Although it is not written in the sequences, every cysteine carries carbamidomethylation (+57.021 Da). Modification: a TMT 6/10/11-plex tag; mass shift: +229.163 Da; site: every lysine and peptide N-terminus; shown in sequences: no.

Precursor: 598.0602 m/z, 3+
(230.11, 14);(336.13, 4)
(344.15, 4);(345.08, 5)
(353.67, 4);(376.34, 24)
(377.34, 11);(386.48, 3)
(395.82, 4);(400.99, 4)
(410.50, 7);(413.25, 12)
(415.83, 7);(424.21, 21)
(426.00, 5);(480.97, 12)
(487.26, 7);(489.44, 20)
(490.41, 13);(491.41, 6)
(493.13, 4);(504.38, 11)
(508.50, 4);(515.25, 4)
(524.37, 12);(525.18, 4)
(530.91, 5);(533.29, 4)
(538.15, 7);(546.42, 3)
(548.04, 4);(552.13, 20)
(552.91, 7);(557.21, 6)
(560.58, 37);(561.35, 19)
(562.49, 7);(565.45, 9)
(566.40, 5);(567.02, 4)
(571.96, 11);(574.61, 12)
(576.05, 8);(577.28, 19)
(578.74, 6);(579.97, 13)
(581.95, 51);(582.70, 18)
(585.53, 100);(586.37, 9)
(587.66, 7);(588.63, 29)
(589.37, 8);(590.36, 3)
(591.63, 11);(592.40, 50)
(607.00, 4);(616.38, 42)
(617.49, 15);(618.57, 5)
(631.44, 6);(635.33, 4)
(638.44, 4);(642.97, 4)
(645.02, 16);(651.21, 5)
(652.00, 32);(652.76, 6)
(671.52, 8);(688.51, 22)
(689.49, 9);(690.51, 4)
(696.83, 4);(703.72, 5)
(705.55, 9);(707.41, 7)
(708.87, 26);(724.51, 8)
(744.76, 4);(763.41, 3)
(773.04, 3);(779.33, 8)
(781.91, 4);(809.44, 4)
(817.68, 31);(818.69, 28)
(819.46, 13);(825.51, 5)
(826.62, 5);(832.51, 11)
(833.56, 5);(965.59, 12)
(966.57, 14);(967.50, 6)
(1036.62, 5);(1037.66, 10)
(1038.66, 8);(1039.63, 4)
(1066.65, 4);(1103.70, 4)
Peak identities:
| m/z | ion |
|---|---|
| 376.34 | y(1) +K |
| 504.38 | y(2) +Q |
| 832.51 | y(5) +SQL |
| 424.21 | b(3)^2+ +KFL |
| 480.97 | b(4)^2+ +L |
| 524.37 | b(5)^2+ +S |
| 588.63 | b(6)^2+ +Q |
| 645.02 | b(7)^2+ +L |
| 708.87 | b(8)^2+ +Q |
| 592.40 | parent-H2O^3+ |
| 833.56 | y(5) isotope |
Candidate peptides:
* KFLLSQLQK (confidence 99%)
Molecular formula: C76[13C]12H149N16[15N]3O19; Precursor error: -0.2 ppm; Explained intensity: 19%; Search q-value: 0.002; Taxon: Homo sapiens; Neutral mass: 1791.159 Da; Order taken from the database: K1-L3

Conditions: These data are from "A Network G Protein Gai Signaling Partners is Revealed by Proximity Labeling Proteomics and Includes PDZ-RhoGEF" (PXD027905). Taxon: Homo sapiens. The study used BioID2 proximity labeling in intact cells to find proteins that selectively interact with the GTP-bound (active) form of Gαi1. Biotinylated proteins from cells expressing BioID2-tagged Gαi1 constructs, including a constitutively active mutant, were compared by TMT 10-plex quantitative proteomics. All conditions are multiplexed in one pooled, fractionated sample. Digestion enzyme: trypsin. The instrument was Orbitrap Fusion, and the fragmentation method was CID. MS2 resolution: low (0.5 m/z tolerance).